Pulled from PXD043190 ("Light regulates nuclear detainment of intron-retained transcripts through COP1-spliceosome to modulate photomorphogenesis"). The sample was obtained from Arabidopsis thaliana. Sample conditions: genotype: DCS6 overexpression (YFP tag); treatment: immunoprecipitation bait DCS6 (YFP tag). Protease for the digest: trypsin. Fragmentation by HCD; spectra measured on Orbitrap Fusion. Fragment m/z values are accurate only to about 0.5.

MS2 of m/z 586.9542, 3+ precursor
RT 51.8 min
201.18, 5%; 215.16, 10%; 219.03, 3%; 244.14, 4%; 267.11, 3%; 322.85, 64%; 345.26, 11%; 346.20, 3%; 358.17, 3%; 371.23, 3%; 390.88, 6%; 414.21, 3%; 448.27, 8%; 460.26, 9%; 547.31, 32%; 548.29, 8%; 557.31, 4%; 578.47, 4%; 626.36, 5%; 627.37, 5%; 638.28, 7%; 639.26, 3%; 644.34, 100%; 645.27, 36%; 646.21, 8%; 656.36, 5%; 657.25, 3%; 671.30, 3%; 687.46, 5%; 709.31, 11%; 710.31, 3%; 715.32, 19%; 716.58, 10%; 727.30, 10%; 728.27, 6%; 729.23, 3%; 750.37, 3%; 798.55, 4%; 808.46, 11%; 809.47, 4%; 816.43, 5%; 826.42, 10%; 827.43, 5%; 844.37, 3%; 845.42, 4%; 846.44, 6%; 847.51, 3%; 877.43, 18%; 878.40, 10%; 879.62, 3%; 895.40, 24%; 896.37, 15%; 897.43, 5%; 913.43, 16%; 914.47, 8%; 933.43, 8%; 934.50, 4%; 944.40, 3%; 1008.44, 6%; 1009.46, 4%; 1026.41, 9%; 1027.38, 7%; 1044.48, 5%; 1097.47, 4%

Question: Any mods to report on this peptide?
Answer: No, there is none to report.

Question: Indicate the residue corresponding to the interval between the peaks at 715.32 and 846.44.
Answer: The match is methionine (M): gap 131.12, residue mass 131.04.

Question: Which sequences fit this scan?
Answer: ELFEHAVSMAPSDAVR
Conf.: confident
Not ruled out: -

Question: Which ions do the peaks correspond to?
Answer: {"215.16": "a2", "322.85": "y6(2+)", "345.26": "y3", "358.17": "y7(2+)", "460.26": "y4", "547.31": "y5", "548.29": "y5 iso1", "626.36": "y6-H2O", "638.28": "b5-H2O", "639.26": "b5-H2O iso1", "644.34": "y6", "645.27": "y6 iso1", "656.36": "b5", "709.31": "b6-H2O", "710.31": "b6-H2O iso1", "715.32": "y7", "727.30": "b6", "728.27": "b6 iso1", "808.46": "b7-H2O", "809.47": "b7-H2O iso1", "826.42": "b7", "827.43": "b7 iso1", "846.44": "y8", "847.51": "y8 iso1", "895.40": "b8-H2O", "896.37": "b8-H2O iso1", "913.43": "b8", "914.47": "b8 iso1", "933.43": "y9", "934.50": "y9 iso1", "1026.41": "b9-H2O", "1027.38": "b9-H2O iso1", "1044.48": "b9", "1097.47": "b10-H2O"}